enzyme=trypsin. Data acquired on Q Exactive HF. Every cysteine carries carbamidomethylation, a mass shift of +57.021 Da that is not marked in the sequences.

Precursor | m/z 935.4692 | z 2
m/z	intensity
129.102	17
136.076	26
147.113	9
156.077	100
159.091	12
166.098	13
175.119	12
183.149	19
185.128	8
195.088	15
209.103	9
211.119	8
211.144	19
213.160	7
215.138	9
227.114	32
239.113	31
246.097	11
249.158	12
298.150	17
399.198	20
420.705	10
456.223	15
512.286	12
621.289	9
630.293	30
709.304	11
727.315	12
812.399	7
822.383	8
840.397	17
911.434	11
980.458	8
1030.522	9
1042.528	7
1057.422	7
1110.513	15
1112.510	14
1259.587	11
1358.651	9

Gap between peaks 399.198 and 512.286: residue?
Taking the difference yields 113.088, in agreement with leucine or isoleucine (L/I), residue mass 113.084.

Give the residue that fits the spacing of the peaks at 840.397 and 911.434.
The step is 71.037; alanine (A) has residue mass 71.037 and matches it.

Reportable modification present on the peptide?
No modification to report.

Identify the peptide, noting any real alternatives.
1. HTCGGTLIASNFVLTAAH (prob. 99%)

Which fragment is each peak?
y1 = 156.077 | y2 = 227.114 | y3 = 298.150 | y4 = 399.198 | y5 = 512.286 | y10 = 1030.522 | b2 = 239.113 | b7 = 727.315 | b8 = 840.397 | b9 = 911.434 | b9++ = 456.223 | b11 = 1112.510 | b12 = 1259.587 | b12++ = 630.293 | b13 = 1358.651 | y2-H2O = 209.103 | b7-H2O = 709.304 | b8-H2O = 822.383 | b10-H2O = 980.458 | b12-H2O++ = 621.289 | a2 = 211.119 | int(IA) = 185.128 | int(VL) = 213.160 | int(TL) = 215.138

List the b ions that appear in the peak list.
b2, b7, b8, b9, b11, b12 and b13.

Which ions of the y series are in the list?
y1, y2, y3, y4, y5 and y10.

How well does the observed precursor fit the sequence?
The error is +1.9 ppm relative to the theoretical m/z of 935.4674.

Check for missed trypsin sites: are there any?
It has none.